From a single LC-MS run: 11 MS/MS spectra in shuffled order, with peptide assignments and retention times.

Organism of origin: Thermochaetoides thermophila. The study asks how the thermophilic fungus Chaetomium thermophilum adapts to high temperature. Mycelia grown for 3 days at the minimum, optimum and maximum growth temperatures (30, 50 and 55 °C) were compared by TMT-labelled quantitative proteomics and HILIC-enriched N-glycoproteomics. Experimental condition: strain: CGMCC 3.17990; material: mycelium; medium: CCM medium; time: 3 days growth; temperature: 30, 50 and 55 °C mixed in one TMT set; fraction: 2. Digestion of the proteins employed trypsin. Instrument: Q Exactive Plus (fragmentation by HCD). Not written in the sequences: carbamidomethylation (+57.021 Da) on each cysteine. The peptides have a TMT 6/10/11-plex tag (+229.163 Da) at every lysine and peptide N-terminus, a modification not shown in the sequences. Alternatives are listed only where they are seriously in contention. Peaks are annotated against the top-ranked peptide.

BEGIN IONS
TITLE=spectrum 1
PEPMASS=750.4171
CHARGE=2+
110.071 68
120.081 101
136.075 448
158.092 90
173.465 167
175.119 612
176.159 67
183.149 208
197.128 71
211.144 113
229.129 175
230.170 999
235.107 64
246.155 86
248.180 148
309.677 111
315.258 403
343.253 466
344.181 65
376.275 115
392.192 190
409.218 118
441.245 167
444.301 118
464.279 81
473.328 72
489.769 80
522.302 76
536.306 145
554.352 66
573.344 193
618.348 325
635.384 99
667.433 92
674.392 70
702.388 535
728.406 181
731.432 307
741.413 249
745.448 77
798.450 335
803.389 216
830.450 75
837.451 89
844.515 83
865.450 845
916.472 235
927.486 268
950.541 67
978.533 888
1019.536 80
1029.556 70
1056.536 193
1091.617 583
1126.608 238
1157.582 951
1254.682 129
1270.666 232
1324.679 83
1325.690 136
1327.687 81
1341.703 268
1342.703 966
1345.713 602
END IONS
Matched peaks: 175.119 y1+, 246.155 y2+, 409.218 y3+, 522.302 y4+, 635.384 y5+, 798.450 y6+, 927.486 y7+, 1056.536 y8+, 1157.582 y9+, 343.253 b1+, 444.301 b2+, 573.344 b3+, 702.388 b4+, 865.450 b5+, 978.533 b6+, 1091.617 b7+, 1254.682 b8+, 158.092 y1-NH3+, 229.129 y2-NH3+, 392.192 y3-NH3+, 315.258 a1+, 674.392 a4+, 837.451 a5+, 950.541 a6+, 741.413 precursor-H2O++, 235.107 internal YA, 136.075 immonium Y, 230.170 whole tag
Best hit: ITEEYLLYAR, 99%
Retention time: 27.5 min

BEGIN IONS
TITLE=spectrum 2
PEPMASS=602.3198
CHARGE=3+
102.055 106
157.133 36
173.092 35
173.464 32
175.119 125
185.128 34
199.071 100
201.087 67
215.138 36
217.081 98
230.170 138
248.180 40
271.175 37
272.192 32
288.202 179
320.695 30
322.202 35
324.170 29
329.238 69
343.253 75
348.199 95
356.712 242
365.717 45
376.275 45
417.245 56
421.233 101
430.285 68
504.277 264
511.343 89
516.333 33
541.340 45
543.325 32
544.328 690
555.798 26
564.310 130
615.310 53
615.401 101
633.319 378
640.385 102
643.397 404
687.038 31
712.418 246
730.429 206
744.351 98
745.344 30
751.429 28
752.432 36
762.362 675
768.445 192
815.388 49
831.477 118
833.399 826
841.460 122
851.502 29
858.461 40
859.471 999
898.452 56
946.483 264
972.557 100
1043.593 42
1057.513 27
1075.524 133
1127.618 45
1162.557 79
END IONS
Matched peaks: 175.119 y1+, 288.202 y2+, 417.245 y3+, 504.277 y4+, 633.319 y5+, 762.362 y6+, 833.399 y7+, 946.483 y8+, 1075.524 y9+, 1162.557 y10+, 329.238 b1+, 430.285 b2+, 544.328 b3+, 643.397 b4+, 730.429 b5+, 859.471 b6+, 972.557 b7+, 1043.593 b8+, 271.175 y2-NH3+, 615.310 y5-H2O+, 744.351 y6-H2O+, 815.388 y7-H2O+, 1057.513 y9-H2O+, 712.418 b5-H2O+, 841.460 b6-H2O+, 516.333 a3+, 615.401 a4+, 831.477 a6+, 157.133 internal LA-CO, 173.092 internal AE-CO, 185.128 internal LA, 199.071 internal SE-H2O, 201.087 internal AE, 217.081 internal SE, 102.055 immonium E, 230.170 whole tag
Best hit: VTNVSELAEESELR, 99%
Retention time: 23.9 min

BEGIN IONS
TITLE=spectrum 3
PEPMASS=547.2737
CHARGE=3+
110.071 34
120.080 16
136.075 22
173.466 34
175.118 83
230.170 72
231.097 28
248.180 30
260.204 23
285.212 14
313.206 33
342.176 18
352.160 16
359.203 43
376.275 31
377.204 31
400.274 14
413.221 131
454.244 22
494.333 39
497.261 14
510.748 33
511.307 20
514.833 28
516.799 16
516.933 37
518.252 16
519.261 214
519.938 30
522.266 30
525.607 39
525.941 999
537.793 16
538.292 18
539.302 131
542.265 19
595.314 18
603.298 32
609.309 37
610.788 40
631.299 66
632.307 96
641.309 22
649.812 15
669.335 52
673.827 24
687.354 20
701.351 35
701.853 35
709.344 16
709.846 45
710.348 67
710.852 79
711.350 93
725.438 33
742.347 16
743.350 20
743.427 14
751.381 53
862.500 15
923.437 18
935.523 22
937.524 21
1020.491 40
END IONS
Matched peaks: 175.118 y1+, 359.203 y3+, 522.266 y4+, 669.335 y5+, 413.221 y6++, 519.261 y8++, 632.307 y10++, 377.204 b1+, 603.298 b3+, 641.309 b8++, 342.176 y3-NH3+, 923.437 y7-NH3+, 1020.491 y8-NH3+, 510.748 y8-NH3++, 539.302 b3-CH4SO+, 751.381 b5-CH4SO+, 525.941 precursor-CH4SO+++, 742.347 internal PEPDRF, 120.080 immonium F, 136.075 immonium Y, 230.170 whole tag
Best hit: M(ox)PEPDRFYPSR, 99%
Retention time: 13.5 min

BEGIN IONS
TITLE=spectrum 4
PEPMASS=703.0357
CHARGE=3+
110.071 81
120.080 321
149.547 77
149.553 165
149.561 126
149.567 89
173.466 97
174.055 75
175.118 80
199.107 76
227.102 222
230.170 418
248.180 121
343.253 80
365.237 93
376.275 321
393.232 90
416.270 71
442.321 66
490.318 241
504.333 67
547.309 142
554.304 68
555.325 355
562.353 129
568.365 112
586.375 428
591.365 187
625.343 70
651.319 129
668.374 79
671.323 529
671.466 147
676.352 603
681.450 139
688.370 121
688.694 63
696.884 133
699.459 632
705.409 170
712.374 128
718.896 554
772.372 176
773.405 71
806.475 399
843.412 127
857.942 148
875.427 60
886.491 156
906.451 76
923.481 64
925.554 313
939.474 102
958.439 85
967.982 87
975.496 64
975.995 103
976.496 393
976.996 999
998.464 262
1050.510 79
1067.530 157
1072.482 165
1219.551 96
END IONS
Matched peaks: 376.275 y1+, 562.353 y2+, 806.475 y4+, 555.325 y6++, 668.374 y8++, 718.896 y9++, 857.942 y11++, 393.232 b1+, 671.323 b3+, 772.372 b4+, 998.464 b6+, 651.319 b8++, 365.237 a1+, 120.080 immonium F, 230.170 whole tag
Best hit: YYDTPEFRPFWK, 99%
Another precursor seems to contribute: SVMEPLFNDMSAHLER, 3+, precursor 702.35. Ions: 175.118 y1+, 416.270 b2+, 547.309 b3+, 554.304 y4+, 625.343 y5+, 676.352 b4+, 712.374 y6+, 773.405 b5+, 843.412 y7+, 886.491 b6+, 958.439 y8+, 1072.482 y9+, 1219.551 y10+
Retention time: 29.7 min

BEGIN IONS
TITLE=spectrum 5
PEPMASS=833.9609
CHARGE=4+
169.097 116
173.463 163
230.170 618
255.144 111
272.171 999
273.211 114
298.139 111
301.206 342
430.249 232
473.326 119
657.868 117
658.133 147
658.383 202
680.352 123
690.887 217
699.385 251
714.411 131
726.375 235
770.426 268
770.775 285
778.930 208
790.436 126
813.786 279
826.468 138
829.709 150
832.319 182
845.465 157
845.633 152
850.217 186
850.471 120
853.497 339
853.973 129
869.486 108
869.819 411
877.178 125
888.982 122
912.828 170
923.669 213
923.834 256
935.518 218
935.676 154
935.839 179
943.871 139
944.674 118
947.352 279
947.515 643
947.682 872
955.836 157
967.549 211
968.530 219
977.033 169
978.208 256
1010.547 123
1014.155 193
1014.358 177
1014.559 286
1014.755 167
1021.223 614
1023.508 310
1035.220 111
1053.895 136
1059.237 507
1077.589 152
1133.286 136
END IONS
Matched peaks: 272.171 y2+, 726.375 y6+, 1023.508 y9+, 690.887 y10++, 888.982 y14++, 826.468 y18+++, 869.486 y19+++, 968.530 y22+++, 301.206 b1+, 430.249 b2+, 657.868 b8++, 714.411 b9++, 778.930 b10++, 977.033 b14++, 770.775 b15+++, 869.819 b18+++, 978.208 b21+++, 1021.223 b22+++, 255.144 y2-NH3+, 853.973 b12-H2O++, 273.211 a1+, 829.709 precursor-NH3++++, 298.139 internal EPA, 230.170 whole tag
Best hit: AEPAEETKLEAPVEKPAEPVEEPR, 99%
Retention time: 17.8 min

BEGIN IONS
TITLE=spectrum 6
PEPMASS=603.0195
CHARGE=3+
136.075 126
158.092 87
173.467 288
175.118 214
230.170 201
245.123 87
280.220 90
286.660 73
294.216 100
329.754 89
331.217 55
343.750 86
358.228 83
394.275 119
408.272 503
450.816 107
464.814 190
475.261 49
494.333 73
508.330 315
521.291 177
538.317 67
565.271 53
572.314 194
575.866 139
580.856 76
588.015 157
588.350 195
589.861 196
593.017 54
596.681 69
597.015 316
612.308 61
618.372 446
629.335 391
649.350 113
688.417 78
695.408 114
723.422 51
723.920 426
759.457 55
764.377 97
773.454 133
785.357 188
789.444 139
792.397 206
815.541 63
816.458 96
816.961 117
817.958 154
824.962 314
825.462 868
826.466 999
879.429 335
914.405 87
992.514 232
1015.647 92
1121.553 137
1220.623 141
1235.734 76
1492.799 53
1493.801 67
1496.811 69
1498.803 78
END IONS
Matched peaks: 175.118 y1+, 475.261 y5+, 572.314 y6+, 286.660 y6++, 629.335 y7+, 792.397 y8+, 879.429 y9+, 992.514 y10+, 1121.553 y11+, 1220.623 y12+, 294.216 b1++, 343.750 b2++, 815.541 b3+, 408.272 b3++, 464.814 b4++, 1015.647 b5+, 508.330 b5++, 589.861 b6++, 1235.734 b7+, 618.372 b7++, 695.408 b9++, 723.920 b10++, 773.454 b11++, 158.092 y1-NH3+, 245.123 y2-NH3+, 612.308 y7-NH3+, 580.856 b6-H2O++, 597.015 precursor-H2O+++, 136.075 immonium Y, 230.170 whole tag
Best hit: KVELSYGPGGVSR, 99%
Retention time: 16.6 min

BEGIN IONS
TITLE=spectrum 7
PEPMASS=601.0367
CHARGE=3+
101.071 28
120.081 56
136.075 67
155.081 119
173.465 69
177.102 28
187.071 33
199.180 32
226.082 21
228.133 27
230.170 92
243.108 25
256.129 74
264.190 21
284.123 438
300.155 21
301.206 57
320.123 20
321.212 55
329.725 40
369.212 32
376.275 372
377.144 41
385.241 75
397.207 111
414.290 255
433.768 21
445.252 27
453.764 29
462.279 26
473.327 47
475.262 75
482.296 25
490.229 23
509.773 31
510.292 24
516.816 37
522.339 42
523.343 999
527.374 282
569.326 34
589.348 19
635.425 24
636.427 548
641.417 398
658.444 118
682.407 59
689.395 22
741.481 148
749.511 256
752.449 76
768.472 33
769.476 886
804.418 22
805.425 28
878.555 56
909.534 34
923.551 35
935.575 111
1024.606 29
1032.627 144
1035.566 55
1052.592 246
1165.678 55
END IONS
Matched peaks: 376.275 y1+, 523.343 y2+, 636.427 y3+, 749.511 y4+, 878.555 y5+, 935.575 y6+, 1032.627 y7+, 516.816 y7++, 301.206 b1+, 414.290 b2+, 527.374 b3+, 641.417 b4+, 769.476 b5+, 923.551 b7+, 1052.592 b8+, 1165.678 b9+, 752.449 b5-NH3+, 1035.566 b8-NH3+, 741.481 a5+, 155.081 internal PG, 187.071 internal GE, 228.133 internal LN, 243.108 internal NQ, 284.123 internal PGE, 300.155 internal GEL, 397.207 internal PGEL, 510.292 internal PGELL, 101.071 immonium Q, 120.081 immonium F, 230.170 whole tag
Best hit: ALLNQPGELLFK, 99%
Retention time: 32.2 min

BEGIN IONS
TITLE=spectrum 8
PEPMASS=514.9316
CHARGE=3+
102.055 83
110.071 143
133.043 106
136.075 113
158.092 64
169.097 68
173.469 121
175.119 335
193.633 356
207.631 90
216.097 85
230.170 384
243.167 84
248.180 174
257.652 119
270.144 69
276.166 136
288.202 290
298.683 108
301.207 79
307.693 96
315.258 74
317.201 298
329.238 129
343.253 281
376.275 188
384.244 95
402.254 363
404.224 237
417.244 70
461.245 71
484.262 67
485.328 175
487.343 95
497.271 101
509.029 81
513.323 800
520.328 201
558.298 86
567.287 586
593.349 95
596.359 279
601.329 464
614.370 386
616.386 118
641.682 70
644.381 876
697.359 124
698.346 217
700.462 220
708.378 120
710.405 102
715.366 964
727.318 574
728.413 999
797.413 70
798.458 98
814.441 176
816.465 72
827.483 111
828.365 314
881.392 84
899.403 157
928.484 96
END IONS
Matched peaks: 175.119 y1+, 276.166 y2+, 404.224 y3+, 567.287 y4+, 727.318 y5+, 828.365 y6+, 899.403 y7+, 301.207 b1+, 402.254 b2+, 644.381 b4+, 816.465 b6+, 158.092 y1-NH3+, 881.392 y7-H2O+, 384.244 b2-H2O+, 798.458 b6-H2O+, 487.343 a3+, 616.386 a4+, 102.055 immonium E, 133.043 immonium C(cam), 136.075 immonium Y, 230.170 whole tag
Best hit: ATLEATCYQTR, 99%
Retention time: 14.5 min

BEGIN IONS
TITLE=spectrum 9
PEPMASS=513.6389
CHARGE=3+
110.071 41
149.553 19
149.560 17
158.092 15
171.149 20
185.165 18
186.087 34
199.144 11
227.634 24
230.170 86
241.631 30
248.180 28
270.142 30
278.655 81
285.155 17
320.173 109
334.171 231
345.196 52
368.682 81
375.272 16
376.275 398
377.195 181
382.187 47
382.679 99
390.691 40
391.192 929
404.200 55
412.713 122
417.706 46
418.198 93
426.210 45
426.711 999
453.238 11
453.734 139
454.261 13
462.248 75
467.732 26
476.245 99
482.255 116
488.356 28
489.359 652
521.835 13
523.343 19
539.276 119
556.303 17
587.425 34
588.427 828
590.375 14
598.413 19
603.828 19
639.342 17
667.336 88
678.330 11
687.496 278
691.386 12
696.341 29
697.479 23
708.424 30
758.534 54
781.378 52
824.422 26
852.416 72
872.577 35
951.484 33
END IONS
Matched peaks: 376.275 y1+, 489.359 y2+, 588.427 y3+, 687.496 y4+, 758.534 y5+, 872.577 y6+, 345.196 b1+, 482.255 b2+, 241.631 b2++, 539.276 b3+, 270.142 b3++, 667.336 b4+, 334.171 b4++, 781.378 b5+, 391.192 b5++, 852.416 b6+, 426.711 b6++, 951.484 b7+, 476.245 b7++, 382.187 b5-H2O++, 382.679 b5-NH3++, 417.706 b6-H2O++, 418.198 b6-NH3++, 467.732 b7-NH3++, 454.261 a2+, 639.342 a4+, 824.422 a6+, 158.092 internal GQ-CO, 171.149 internal VV-CO, 186.087 internal GQ, 199.144 internal VV, 285.155 internal NAV, 110.071 immonium H, 230.170 whole tag
Best hit: DHGQNAVVLK, 99%
Retention time: 12.3 min

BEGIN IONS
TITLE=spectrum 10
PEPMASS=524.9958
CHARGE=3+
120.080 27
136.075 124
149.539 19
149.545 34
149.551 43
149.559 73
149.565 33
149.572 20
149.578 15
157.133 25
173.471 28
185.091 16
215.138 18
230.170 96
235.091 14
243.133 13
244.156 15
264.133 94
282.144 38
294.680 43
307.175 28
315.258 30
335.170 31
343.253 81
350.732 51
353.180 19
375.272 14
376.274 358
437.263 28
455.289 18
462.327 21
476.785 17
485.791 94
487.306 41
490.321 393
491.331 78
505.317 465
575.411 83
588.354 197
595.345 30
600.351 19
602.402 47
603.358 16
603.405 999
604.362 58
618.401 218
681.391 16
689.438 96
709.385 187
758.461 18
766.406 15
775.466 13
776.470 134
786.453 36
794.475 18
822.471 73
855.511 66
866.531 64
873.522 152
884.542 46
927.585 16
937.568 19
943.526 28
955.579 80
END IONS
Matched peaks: 376.274 y1+, 505.317 y2+, 618.401 y3+, 689.438 y4+, 776.470 y5+, 873.522 y6+, 437.263 y6++, 485.791 y7++, 343.253 b1+, 490.321 b2+, 603.405 b3+, 884.542 b6+, 955.579 b7+, 487.306 y2-H2O+, 244.156 y2-H2O++, 758.461 y5-H2O+, 855.511 y6-H2O+, 476.785 y7-H2O++, 866.531 b6-H2O+, 937.568 b7-H2O+, 315.258 a1+, 462.327 a2+, 575.411 a3+, 927.585 a7+, 185.091 internal PS, 215.138 internal LE-CO, 243.133 internal LE, 264.133 internal PPS-H2O, 282.144 internal PPS, 353.180 internal PPSA, 120.080 immonium F, 230.170 whole tag
Best hit: IFLPPSALEK, 99%
Retention time: 30.5 min

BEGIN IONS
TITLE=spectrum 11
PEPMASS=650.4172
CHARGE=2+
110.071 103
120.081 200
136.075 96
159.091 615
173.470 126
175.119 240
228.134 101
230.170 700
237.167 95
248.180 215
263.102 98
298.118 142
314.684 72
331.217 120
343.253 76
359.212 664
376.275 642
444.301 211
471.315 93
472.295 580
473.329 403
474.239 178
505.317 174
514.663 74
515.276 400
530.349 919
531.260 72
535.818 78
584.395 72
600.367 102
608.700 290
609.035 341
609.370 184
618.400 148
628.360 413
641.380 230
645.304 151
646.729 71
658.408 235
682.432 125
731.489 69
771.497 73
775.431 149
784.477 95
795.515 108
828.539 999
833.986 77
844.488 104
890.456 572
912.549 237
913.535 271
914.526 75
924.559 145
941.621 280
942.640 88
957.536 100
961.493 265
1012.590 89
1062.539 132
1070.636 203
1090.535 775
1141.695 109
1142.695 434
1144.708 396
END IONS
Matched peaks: 376.275 y1+, 505.317 y2+, 618.400 y3+, 731.489 y4+, 828.539 y5+, 941.621 y6+, 471.315 y6++, 359.212 b1+, 472.295 b2+, 682.432 b4+, 795.515 b5+, 924.559 b6+, 331.217 a1+, 444.301 a2+, 230.170 whole tag
Best hit: ELPLLEK, 99%
Retention time: 27.1 min